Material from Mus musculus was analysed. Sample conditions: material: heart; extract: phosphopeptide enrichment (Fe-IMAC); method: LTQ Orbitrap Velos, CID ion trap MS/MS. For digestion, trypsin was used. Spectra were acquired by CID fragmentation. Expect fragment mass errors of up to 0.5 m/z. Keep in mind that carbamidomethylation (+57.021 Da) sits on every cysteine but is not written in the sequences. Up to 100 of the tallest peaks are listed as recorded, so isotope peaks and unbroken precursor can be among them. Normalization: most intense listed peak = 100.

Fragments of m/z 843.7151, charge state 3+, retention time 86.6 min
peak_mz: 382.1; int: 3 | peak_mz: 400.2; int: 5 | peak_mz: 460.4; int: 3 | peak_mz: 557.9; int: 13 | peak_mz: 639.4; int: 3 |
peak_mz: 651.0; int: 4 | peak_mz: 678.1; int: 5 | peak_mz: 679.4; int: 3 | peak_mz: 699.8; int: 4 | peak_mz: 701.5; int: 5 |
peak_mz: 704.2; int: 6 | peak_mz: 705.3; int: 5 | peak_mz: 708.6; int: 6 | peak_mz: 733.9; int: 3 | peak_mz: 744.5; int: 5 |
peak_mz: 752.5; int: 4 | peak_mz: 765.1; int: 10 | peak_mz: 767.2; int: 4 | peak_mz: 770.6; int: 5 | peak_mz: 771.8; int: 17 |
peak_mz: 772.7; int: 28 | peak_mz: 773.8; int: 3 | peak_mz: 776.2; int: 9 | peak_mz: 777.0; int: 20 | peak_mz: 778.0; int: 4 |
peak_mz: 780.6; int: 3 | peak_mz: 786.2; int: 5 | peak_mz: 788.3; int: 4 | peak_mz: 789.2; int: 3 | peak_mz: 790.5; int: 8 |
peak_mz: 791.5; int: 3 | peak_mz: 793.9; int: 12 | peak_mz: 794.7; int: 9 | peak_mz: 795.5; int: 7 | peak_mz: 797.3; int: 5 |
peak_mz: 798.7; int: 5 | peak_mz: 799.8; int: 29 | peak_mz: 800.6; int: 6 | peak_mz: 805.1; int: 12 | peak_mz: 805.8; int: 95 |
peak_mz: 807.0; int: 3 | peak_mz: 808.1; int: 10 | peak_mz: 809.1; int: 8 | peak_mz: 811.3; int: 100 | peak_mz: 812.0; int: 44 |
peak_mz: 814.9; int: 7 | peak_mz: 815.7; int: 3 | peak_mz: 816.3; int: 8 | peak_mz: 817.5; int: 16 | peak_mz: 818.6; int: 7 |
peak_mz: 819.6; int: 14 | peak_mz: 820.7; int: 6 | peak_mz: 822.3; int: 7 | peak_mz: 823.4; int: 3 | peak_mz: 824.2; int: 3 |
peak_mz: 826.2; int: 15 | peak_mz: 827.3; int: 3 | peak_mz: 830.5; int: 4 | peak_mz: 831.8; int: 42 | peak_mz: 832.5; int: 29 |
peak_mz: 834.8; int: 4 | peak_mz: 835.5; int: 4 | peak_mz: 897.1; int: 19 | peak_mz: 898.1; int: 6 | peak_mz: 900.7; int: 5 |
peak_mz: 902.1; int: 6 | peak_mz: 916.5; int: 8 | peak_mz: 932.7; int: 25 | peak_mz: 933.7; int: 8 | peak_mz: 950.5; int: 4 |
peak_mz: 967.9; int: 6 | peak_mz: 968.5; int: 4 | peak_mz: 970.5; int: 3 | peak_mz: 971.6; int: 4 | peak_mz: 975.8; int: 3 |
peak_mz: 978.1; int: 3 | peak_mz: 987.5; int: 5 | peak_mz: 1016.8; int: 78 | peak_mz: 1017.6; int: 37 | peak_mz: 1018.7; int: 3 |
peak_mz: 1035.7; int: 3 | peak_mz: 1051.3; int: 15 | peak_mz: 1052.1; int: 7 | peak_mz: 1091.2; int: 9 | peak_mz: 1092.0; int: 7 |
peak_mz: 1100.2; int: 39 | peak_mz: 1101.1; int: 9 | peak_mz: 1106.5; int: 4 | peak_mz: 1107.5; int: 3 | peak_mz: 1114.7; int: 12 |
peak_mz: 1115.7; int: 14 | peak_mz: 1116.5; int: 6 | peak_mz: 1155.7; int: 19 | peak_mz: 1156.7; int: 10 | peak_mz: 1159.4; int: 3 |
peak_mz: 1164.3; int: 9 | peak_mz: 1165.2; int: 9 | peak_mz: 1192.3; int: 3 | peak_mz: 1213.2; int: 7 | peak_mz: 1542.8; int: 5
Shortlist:
1. NSES[+79.9663]PAAIHPCGNPTVIEDALEK 0.98
Modifications: phosphorylation on S4
Formula: C103H166N29O41PS
Calculated mass: 2528.1254 Da
Mass error: -0.8 ppm
Matched intensity: 49%
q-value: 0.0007
Residues whose order the peaks leave open: P5-A6, I8-H9, P10-N13, P14-T15, I17-E18, A20-K23
Identified fragments: 400.2 is b4-H3PO4 | 460.4 is y4 | 557.9 is y10++ | 639.4 is b7-H3PO4 | 752.5 is b8-H3PO4 | 771.8 is y14++ | 777.0 is y21+++ | 805.8 is y22+++ | 808.1 is b16-H3PO4++ | 811.3 is prec-H3PO4+++ | 817.5 is y7 | 818.6 is y7 13C | 897.1 is y16++ | 916.5 is y8 | 932.7 is y17++ | 970.5 is b9-NH3 | 978.1 is b18++ | 987.5 is b9 | 1016.8 is y19++ | 1035.7 is b19++ | 1051.3 is y20-H3PO4++ | 1091.2 is y20-H2O++ | 1100.2 is y20++ | 1114.7 is y10 | 1115.7 is y21-H3PO4++ | 1155.7 is y21-H2O++ | 1159.4 is y22-H3PO4++ | 1164.3 is y21++ | 1542.8 is y14